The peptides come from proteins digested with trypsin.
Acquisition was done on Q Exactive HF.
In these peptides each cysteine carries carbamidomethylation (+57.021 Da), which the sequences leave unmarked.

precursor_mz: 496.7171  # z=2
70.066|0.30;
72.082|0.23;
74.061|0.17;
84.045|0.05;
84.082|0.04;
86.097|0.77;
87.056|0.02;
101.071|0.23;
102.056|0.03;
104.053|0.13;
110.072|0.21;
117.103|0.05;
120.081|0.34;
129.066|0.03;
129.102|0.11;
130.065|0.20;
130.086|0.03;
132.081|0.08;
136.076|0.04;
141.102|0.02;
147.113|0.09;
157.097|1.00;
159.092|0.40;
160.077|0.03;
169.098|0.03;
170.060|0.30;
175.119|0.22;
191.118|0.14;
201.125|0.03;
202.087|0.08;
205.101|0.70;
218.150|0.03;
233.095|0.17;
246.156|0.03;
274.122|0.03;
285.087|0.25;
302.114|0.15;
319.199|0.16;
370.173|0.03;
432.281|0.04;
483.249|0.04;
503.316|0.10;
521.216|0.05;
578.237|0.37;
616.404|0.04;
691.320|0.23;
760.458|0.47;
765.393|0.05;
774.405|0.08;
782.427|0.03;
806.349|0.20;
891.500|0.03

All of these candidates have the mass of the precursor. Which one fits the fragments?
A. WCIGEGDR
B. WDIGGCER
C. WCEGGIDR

B fits best.

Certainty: confident, 99%
Explained peaks: imm E-H2O = 84.045 | imm L/I = 86.097 | imm E = 102.056 | imm W = 159.092 | y1 = 175.119 | a2 = 274.122 | b2 = 302.114 | y4 = 521.216 | y5 = 578.237 | y6 = 691.320 | y7 = 806.349
Probably co-isolated: TMGSLALTAK [z=2] - y1 = 147.113 | y2 = 218.150 | b2 = 233.095 | y3 = 319.199 | y4 = 432.281 | y6 = 616.404 | y8 = 760.458 | y9 = 891.500